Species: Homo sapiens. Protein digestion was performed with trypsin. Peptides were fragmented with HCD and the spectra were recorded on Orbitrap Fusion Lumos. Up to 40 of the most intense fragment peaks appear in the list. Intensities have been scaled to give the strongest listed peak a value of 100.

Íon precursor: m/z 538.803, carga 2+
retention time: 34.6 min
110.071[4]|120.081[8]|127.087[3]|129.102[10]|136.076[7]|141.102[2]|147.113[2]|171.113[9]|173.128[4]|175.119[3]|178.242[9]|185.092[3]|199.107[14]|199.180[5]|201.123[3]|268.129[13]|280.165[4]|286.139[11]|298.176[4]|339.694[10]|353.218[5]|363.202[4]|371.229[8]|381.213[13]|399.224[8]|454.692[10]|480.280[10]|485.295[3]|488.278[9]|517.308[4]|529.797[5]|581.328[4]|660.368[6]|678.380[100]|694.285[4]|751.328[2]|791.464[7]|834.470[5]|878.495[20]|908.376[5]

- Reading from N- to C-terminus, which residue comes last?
  It is arginine (R).

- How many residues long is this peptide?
  Length: 10 residues.

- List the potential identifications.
  TPSLPTPPTR[+10.0083] (almost certain)

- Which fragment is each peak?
  y4	480.280
y5	581.328
y6	678.380
y6++	339.694
y7	791.464
y8	878.495
y9++	488.278
b2	199.107
b3	286.139
b4	399.224
y6-H2O	660.368
b3-H2O	268.129
b4-H2O	381.213
a2	171.113
a4	371.229
parent-H2O++	529.797
int. SL-CO	173.128
int. PS	185.092
int. SL	201.123
int. PSL-H2O	280.165
int. PSL	298.176

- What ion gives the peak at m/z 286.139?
  The m/z 286.139 peak is b3, meaning the first 3 residues (TPS), charge 1+.